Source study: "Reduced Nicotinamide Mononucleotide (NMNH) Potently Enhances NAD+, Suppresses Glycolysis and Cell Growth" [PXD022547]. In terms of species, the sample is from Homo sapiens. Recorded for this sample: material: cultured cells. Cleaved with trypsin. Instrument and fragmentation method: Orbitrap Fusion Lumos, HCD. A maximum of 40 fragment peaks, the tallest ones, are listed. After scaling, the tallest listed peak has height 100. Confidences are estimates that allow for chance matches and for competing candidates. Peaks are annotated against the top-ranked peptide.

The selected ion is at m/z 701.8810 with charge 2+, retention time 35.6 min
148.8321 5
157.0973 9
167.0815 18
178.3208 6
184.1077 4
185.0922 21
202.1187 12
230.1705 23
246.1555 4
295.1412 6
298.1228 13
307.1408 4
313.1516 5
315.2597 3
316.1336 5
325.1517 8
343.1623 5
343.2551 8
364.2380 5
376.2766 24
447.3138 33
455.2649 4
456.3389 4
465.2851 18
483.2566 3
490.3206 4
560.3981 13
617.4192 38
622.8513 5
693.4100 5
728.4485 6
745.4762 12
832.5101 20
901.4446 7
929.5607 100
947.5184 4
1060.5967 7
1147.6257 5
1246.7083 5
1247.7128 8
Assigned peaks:
* 157.0973 = internal PS-CO
* 167.0815 = internal PS-H2O
* 185.0922 = internal PS
* 230.1705 = whole tag
* 295.1412 = internal PSQ-H2O
* 298.1228 = internal PSM-H2O
* 313.1516 = internal PSQ
* 316.1336 = internal PSM
* 325.1517 = b_4-H2O
* 343.1623 = b_4
* 376.2766 = y_1
* 447.3138 = y_2
* 465.2851 = y_7(2+)
* 483.2566 = internal PSQGL
* 560.3981 = y_3
* 617.4192 = y_4
* 622.8513 = y_10(2+)
* 728.4485 = y_5-NH3
* 745.4762 = y_5
* 832.5101 = y_6
* 929.5607 = y_7
* 1060.5967 = y_8
* 1147.6257 = y_9
Proposed sequence: SAPSMPSQGLAK(+229.16), probability 99%
Molecular formula: C57[13C]4H104N15[15N]O19S | Mass error: -1.0 ppm | Explained intensity: 81% | Cleavages seen: 10 of 11 | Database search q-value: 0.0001 | From protein: Myopalladin (MYPN, Q86TC9) | Location: 851-862 | Organism: Homo sapiens | Stretches of unproven order: S1-A2